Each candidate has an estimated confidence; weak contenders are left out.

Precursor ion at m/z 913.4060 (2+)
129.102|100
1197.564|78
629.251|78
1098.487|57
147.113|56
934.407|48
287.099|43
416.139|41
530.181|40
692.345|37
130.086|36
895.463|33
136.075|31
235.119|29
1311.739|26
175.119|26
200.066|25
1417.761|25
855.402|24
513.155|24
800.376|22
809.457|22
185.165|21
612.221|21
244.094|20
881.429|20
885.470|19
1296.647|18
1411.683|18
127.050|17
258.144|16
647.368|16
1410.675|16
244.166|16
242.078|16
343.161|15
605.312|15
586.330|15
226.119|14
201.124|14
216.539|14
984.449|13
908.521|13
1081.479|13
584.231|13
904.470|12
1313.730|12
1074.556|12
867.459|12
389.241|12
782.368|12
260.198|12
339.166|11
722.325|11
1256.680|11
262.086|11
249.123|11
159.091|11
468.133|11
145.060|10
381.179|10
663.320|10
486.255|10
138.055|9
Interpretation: [Carbamidomethyl]-DNENVVNEYSSELEK
Estimated probability: 35%
Also possible: D[Carbamidomethyl]NENVVNEYSSELEK (35%)
Same sequence; the site is what is uncertain.
Neutral mass: 1824.797 Da
What each peak is for the first candidate:
y1-H2O: 129.102
y10: 1197.564
b5: 629.251
y9: 1098.487
y1: 147.113
b2: 287.099
b3: 416.139
b4: 530.181
y6: 692.345
y1-NH3: 130.086
immonium Y: 136.075
y7: 855.402
b4-NH3: 513.155
b5-NH3: 612.221
int. NE: 244.094
y11: 1296.647
y12+i: 1411.683
y2-H2O: 258.144
y12: 1410.675
int. ENV: 343.161
y5: 605.312
y8: 984.449
y9-NH3: 1081.479
y3: 389.241
a1: 145.060

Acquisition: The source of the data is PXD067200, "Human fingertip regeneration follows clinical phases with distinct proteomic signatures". The sample material stems from Homo sapiens. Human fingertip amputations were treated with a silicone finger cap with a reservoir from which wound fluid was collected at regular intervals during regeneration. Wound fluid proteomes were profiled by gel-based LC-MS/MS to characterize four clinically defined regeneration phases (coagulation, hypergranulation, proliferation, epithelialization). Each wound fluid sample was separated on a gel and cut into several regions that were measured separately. Recorded for this sample: material: wound fluid; clinical group: fingertip amputation wound; treatment: silicone finger cap. Enzymatic digestion was performed using trypsin. Acquisition instrument: Q Exactive HF.